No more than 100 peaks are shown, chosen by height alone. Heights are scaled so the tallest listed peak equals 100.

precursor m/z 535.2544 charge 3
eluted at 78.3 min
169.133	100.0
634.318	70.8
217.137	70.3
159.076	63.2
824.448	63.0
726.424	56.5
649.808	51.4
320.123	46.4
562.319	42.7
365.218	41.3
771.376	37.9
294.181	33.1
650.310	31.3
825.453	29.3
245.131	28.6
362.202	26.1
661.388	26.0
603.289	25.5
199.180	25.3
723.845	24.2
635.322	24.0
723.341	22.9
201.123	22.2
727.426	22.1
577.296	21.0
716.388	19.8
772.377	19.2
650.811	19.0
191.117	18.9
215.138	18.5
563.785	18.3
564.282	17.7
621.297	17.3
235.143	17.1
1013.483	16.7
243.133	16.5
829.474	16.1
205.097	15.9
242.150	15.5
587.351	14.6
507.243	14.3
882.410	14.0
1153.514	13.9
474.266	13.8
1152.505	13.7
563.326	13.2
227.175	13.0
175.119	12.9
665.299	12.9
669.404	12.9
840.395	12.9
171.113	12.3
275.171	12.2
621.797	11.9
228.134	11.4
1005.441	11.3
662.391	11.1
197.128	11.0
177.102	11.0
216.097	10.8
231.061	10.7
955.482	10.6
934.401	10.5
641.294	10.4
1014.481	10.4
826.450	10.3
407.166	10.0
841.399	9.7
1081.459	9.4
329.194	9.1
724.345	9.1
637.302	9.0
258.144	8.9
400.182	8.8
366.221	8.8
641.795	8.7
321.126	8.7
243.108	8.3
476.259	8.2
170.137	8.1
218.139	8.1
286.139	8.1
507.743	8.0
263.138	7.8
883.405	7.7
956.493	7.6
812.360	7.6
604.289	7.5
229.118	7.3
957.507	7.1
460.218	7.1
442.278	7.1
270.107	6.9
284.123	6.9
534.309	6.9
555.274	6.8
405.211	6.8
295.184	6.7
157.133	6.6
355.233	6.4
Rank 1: SAFGDLNQHGPDAFK
Probability correct: 99%
Other contenders: none
Modifications: none
Formula: C71H102N20O23
Calculated monoisotopic mass: 1602.7427 Da
Matched intensity: 40%
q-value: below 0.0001
Protein match: methylmalonate-semialdehyde dehydrogenase (CoA acylating) (mmsA, Q5LRC6)
Taxon: Ruegeria pomeroyi
Measured neutral mass: 1602.741 Da
Peaks accounted for: 294.181: y2, 365.218: y3, 577.296: y5, 634.318: y6, 771.376: y7, 1013.483: y9, 507.243: y9(2+), 563.785: y10(2+), 621.297: y11(2+), 649.808: y12(2+), 723.341: y13(2+), 159.076: b2, 882.410: y8-17, 555.274: y10-17(2+), 641.294: y12-17(2+), 270.107: internal GPD, 284.123: internal PDA, 286.139: internal GDL, 320.123: internal FGD, 400.182: internal GDLN, 407.166: internal HGPD, 295.184: y2 M+1, 321.126: internal FGD M+1, 366.221: y3 M+1, 507.743: y9(2+) M+1, 564.282: y10(2+) M+1, 621.797: y11(2+) M+1, 635.322: y6 M+1, 641.795: y12-17(2+) M+1, 650.310: y12(2+) M+1, 650.811: y12(2+) M+2, 723.845: y13(2+) M+1, 724.345: y13(2+) M+2, 772.377: y7 M+1, 1014.481: y9 M+1
Looks chimeric with: LMYVSLSQK, 2+, precursor 534.79. Ions: 245.131: b2, 275.171: y2, 362.202: y3, 562.319: y5, 661.388: y6, 824.448: y7

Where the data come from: Species in the dataset: Alteromonas macleodii and Ruegeria pomeroyi DSS-3. The sample: strain: DSS-3; material: cells; medium: acetate. The proteins underwent trypsin digestion. The spectra were recorded on Orbitrap Fusion.